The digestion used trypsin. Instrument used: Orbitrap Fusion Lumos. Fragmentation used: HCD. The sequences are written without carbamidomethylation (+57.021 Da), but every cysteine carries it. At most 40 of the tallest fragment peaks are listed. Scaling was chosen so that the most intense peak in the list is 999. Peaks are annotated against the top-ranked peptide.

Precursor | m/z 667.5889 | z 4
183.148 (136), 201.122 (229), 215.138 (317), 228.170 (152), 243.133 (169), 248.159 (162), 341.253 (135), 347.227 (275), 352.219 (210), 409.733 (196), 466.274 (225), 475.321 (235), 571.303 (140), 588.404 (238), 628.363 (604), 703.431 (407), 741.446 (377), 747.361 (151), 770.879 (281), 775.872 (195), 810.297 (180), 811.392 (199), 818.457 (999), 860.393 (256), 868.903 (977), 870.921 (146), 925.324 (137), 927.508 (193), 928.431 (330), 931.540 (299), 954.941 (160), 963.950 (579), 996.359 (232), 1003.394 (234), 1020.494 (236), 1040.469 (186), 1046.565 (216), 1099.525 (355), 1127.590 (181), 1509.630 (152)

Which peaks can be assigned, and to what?
201.122 → int. VT
215.138 → int. LE-CO
228.170 → b2+
243.133 → int. LE
248.159 → y2+
341.253 → b3+
347.227 → y3+
352.219 → y6++
409.733 → y7++
466.274 → y8++
475.321 → y4+
588.404 → y5+
628.363 → b6+
703.431 → y6+
741.446 → b7+
747.361 → b14++
770.879 → y14++
775.872 → b15++
811.392 → b16++
818.457 → y7+
860.393 → b17-NH3++
868.903 → b17++
870.921 → y16++
927.508 → b9+
928.431 → y17++
931.540 → y8+
954.941 → y18-H2O++
963.950 → y18++
1020.494 → y19++
1040.469 → b20++
1046.565 → y9+
1099.525 → y21++
1127.590 → b11+

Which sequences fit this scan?
- KVLESAIAN[+0.9840]AEHNDGADIDDLKVTK - firm

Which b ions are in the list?
b2, b3, b6, b7, b9, b11, b14, b15, b16, b17 and b20.

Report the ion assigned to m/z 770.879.
m/z 770.879 is y14++: the last 14 residues (HNDGADIDDLKVTK), charge 2+.

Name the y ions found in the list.
y2, y3, y4, y5, y6, y7, y8, y9, y14, y16, y17, y18, y19 and y21.